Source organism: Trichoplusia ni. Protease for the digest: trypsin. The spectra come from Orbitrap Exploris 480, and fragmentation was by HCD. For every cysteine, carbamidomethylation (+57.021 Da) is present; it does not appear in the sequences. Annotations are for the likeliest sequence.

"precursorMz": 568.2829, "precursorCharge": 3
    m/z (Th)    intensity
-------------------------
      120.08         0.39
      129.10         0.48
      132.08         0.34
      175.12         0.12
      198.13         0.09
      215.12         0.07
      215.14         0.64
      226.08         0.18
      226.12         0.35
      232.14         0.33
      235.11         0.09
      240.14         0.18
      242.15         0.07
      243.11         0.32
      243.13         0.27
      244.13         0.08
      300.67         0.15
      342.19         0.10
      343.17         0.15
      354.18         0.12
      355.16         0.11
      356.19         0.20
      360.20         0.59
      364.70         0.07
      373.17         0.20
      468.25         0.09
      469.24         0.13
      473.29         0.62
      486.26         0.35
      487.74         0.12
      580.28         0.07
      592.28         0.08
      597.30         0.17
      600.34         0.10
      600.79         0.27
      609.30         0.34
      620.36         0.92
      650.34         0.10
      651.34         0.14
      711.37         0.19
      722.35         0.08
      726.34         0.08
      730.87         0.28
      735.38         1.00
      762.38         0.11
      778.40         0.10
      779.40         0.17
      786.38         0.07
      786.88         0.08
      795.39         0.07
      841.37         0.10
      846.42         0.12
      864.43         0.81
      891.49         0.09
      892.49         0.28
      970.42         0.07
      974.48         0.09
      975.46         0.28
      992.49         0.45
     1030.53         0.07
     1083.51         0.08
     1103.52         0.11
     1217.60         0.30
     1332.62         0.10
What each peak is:
- 120.08: imm F
- 175.12: y1
- 198.13: int PQ-28
- 215.12: y2-17
- 215.14: a2
- 226.12: int PQ
- 232.14: y2
- 242.15: int LQ
- 243.13: b2
- 244.13: int KD
- 342.19: y3-18
- 343.17: y3-17
- 354.18: int PQQ
- 355.16: int EKD-18
- 356.19: b6^2+
- 360.20: y3
- 373.17: int EKD
- 468.25: b4-18
- 469.24: int KDPQ
- 473.29: y4
- 486.26: b4
- 487.74: y8-18^2+
- 600.79: y10-17^2+
- 609.30: y10^2+
- 620.36: y5
- 711.37: b6
- 722.35: y12-17^2+
- 730.87: y12^2+
- 735.38: y6
- 786.38: y13-18^2+
- 786.88: y13-18^2+ 13C
- 795.39: y13^2+
- 846.42: y7-18
- 864.43: y7
- 974.48: y8-18
- 975.46: y8-17
- 992.49: y8
- 1083.51: b9
- 1103.52: y9-17
- 1217.60: y10
- 1332.62: y11
Peptide call: LEKDPQQEDFLQGR
Est. probability: 99%
Could also be: none close
PTMs: none; Chemical formula: C73H115N21O26; Calculated monoisotopic mass: 1701.8322 Da; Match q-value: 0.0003; Source protein: Protein purity of essence (LOC113494523, A0A7E5VK81); Organism: Trichoplusia ni; Precursor neutral mass: 1701.827 Da